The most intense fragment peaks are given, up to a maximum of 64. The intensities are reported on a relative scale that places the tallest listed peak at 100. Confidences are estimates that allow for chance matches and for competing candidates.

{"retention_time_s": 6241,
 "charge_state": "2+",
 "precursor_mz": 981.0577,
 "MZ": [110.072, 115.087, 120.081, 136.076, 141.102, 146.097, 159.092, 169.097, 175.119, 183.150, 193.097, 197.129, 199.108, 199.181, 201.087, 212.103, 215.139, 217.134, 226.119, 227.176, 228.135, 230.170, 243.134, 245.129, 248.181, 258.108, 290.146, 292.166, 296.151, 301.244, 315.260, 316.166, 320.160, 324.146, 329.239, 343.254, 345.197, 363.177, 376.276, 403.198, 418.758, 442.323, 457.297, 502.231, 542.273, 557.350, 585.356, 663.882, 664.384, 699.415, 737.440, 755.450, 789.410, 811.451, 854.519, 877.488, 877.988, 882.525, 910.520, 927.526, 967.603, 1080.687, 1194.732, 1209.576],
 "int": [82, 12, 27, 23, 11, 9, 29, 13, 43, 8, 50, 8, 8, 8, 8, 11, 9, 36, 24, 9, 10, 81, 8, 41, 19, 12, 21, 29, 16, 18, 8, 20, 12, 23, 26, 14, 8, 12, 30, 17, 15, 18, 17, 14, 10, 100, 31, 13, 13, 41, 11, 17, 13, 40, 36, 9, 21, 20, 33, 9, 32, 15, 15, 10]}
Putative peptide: [+229.1629]-VLDPTVILNPQHWSL
Reliability: very high, 99%
PTMs: a TMT 6/10/11-plex tag on the N-terminus; Precursor error: +1.2 ppm; Explained intensity: 36%; Bonds covered: 9 of 14; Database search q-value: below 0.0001; From protein: CheW protein (Synpcc7942_1016, Q31PH3); Location: 146-160; Protein's organism: Synechococcus elongatus
Annotation:
110.072 → Imm-H
159.092 → Imm-W
230.170 → whole tag
301.244 → a1
329.239 → b1
363.177 → int PQH
442.323 → b2
542.273 → y4
557.350 → b3
737.440 → b5-H2O
755.450 → b5
854.519 → b6
967.603 → b7
1080.687 → b8
1194.732 → b9

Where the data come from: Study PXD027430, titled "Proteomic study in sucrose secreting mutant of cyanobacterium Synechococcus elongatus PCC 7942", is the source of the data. The biological material was derived from Synechococcus elongatus PCC 7942 = FACHB-805. Conditions of this sample: strain: PCC 7942. Peptides were produced with trypsin as the protease. What were the spectra measured on? Q Exactive HF.